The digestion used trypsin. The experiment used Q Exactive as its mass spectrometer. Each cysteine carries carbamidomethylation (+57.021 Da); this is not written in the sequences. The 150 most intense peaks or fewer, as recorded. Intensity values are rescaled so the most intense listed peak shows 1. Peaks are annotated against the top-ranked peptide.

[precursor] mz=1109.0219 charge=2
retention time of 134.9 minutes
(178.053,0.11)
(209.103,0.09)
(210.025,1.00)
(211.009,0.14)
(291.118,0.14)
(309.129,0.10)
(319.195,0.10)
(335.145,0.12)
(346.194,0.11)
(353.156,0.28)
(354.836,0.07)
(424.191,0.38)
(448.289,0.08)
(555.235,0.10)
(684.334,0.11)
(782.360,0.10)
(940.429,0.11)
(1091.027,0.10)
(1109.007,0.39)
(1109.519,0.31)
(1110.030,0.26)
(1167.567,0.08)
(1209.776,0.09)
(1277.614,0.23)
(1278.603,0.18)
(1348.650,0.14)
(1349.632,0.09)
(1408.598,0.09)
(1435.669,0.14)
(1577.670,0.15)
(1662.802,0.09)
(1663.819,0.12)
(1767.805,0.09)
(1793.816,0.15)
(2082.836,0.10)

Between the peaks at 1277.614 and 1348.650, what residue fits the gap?
The two peaks differ by 71.036; this matches alanine (A), residue mass 71.037.

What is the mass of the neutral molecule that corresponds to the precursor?
Neutral mass = 2 × (m/z − 1.00728) = 2216.029 Da.

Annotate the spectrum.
[(209.103, "int. HA"), (319.195, "y3"), (335.145, "b3-H2O"), (353.156, "b3"), (424.191, "b4"), (555.235, "b5"), (684.334, "y6"), (782.360, "b7"), (940.429, "b9"), (1109.007, "prec++"), (1277.614, "y10"), (1348.650, "y11"), (1435.669, "y12"), (1662.802, "y14"), (1663.819, "y14 isotope"), (1767.805, "b15"), (1793.816, "y15")]

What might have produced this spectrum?
NTHAMNLSAPYFWSFMTAK
Match probability: 0.99

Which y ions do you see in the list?
y3, y6, y10, y11, y12, y14 and y15.

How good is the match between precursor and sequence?
With a calculated m/z of 1109.0164, the error comes to +4.9 ppm.